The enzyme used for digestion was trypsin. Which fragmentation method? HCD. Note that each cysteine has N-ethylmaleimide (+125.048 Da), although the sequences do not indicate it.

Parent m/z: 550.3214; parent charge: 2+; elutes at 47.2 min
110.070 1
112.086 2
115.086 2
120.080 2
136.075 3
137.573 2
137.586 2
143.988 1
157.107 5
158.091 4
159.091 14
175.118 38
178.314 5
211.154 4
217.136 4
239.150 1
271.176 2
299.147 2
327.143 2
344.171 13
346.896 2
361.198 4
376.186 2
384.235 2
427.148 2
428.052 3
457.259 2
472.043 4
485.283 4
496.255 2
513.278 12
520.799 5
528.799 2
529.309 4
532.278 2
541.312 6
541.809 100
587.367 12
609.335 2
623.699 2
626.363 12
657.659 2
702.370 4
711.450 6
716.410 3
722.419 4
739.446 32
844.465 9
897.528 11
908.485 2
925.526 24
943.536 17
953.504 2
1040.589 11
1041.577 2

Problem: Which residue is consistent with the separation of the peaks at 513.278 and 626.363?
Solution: Gap: 113.085 | Match: leucine or isoleucine (L/I) | Residue mass: 113.084

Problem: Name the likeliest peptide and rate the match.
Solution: RVQELLWR, 99%

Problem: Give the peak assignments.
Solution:
  541.809 precursor-NH3²⁺
  175.118 y1
  739.446 b6
  925.526 b7
  943.536 y7
  159.091 imm(W)
  344.171 y2-NH3
  587.367 y4
  513.278 b4
  626.363 b5
  897.528 a7
  844.465 y6
  541.312 precursor-H2O²⁺
  711.450 a6
  157.107 y1-H2O
  158.091 y1-NH3
  722.419 b6-NH3
  485.283 a4
  361.198 y2
  716.410 y5
  384.235 b3
  457.259 y3-NH3
  496.255 b4-NH3
  609.335 b5-NH3
  112.086 imm(R-NH3)
  239.150 b2-NH3